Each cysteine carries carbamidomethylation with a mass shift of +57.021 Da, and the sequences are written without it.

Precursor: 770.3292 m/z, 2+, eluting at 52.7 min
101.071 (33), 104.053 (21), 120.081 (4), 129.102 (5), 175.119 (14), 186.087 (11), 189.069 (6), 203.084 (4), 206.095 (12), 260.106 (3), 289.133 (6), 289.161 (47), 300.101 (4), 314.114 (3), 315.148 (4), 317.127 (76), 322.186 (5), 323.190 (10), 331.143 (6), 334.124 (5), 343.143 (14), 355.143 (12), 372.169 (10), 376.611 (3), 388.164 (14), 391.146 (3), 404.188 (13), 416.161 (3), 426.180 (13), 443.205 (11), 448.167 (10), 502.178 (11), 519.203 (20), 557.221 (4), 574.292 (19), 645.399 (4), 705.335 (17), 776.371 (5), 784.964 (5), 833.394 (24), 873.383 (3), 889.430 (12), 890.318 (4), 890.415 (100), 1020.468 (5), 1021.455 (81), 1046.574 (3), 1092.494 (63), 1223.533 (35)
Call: no confident match

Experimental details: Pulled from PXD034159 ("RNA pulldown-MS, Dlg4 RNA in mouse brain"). Source organism: Mus musculus. Cleavage enzyme: trypsin. Analysis was carried out on Q Exactive HF.